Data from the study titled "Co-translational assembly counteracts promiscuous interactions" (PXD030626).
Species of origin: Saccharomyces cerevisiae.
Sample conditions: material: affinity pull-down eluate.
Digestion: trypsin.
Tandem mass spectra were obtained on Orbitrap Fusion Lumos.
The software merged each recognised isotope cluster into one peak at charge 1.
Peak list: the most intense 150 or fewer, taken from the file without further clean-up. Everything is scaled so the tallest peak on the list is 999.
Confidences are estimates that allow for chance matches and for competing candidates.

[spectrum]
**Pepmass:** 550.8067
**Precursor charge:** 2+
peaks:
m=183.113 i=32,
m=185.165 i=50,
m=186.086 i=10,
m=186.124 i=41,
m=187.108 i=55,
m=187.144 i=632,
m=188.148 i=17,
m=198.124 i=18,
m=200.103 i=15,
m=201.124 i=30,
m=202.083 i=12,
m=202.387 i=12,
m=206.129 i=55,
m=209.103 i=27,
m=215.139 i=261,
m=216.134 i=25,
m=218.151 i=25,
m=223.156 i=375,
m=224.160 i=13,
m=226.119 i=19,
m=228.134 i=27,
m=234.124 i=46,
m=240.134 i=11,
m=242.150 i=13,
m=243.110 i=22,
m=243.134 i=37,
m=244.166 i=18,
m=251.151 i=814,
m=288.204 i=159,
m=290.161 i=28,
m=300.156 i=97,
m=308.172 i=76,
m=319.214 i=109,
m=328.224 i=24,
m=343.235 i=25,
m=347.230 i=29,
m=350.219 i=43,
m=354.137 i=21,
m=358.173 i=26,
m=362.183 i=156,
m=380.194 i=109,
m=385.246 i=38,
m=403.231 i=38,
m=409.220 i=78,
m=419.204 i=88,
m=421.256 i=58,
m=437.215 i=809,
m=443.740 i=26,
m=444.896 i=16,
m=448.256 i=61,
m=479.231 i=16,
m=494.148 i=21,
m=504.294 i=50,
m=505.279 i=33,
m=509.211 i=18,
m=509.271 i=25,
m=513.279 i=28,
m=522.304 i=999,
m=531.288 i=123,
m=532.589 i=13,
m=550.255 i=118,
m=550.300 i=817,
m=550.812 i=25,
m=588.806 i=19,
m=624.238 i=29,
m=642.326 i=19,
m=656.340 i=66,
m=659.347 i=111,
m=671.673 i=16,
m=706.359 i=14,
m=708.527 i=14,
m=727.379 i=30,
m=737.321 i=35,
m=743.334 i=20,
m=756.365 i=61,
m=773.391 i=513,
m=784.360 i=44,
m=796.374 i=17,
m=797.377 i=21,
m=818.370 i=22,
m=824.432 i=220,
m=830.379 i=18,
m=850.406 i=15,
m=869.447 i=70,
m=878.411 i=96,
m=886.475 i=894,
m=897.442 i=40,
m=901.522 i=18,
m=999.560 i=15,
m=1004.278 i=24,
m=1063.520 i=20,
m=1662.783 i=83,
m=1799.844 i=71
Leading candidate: TIINQQDLR, confident, 99%
PTMs: none
Formula: C46H81N15O16
Mass error: +0.3 ppm
Explained intensity: 31%
Bonds covered: 7 of 8
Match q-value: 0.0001
Organism: Saccharomyces cerevisiae
Neutral mass: 1099.599 Da
Order taken from the database: L8-R9
Matched peaks:
- y2, 288.204
- y3, 403.231
- y4, 531.288
- y5, 659.347
- y6, 773.391
- y7, 886.475
- y7^2+, 443.740
- y8, 999.560
- b2, 215.139
- b3, 328.224
- y4-H2O, 513.279
- y5-NH3, 642.326
- y6-NH3, 756.365
- y7-NH3, 869.447
- a2, 187.144
- a2 M+1, 188.148